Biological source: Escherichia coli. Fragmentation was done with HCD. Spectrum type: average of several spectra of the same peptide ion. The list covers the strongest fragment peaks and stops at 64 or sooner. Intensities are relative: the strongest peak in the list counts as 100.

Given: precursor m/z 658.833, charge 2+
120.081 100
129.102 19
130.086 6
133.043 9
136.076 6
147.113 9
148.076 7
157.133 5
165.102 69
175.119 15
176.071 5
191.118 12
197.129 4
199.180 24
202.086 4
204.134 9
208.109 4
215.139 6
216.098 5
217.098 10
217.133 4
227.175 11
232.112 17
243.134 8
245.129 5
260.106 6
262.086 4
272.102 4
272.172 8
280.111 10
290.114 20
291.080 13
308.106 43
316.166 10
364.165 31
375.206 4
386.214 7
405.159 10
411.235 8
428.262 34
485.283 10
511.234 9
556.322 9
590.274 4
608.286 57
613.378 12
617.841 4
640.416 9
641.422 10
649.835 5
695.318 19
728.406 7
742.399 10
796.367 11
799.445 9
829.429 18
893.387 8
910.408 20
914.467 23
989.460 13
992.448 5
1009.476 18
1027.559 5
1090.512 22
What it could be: {"[Formyl]-FNIDADKVNPR": "99%"}
Modifications: formylation on the N-terminus
Source protein: Pyruvate dehydrogenase E1 component (aceE, P0AFG8)
Protein positions: 875-885
Stretches of unproven order: none
Identified fragments:
120.081 100 Imm-F
129.102 19 ?
130.086 6 ?
133.043 9 ?
136.076 6 ?
147.113 9 ?
148.076 7 a1
157.133 5 ?
165.102 69 ?
175.119 15 y1
176.071 5 b1
191.118 12 ?
197.129 4 ?
199.180 24 ?
202.086 4 ?
204.134 9 ?
208.109 4 ?
215.139 6 ?
216.098 5 ?
217.098 10 ?
217.133 4 ?
227.175 11 ?
232.112 17 ?
243.134 8 ?
245.129 5 ?
260.106 6 ?
262.086 4 ?
272.102 4 b2-H2O
272.172 8 y2
280.111 10 ?
290.114 20 b2
291.080 13 ?
308.106 43 ?
316.166 10 ?
364.165 31 ?
375.206 4 a3
386.214 7 y3
405.159 10 ?
411.235 8 ?
428.262 34 ?
485.283 10 y4
511.234 9 ?
556.322 9 ?
590.274 4 ?
608.286 57 ?
613.378 12 y5
617.841 4 ?
640.416 9 ?
641.422 10 ?
649.835 5 precursor-H2O^2
695.318 19 ?
728.406 7 y6
742.399 10 ?
796.367 11 ?
799.445 9 y7
829.429 18 ?
893.387 8 ?
910.408 20 ?
914.467 23 y8
989.460 13 ?
992.448 5 ?
1009.476 18 ?
1027.559 5 y9
1090.512 22 ?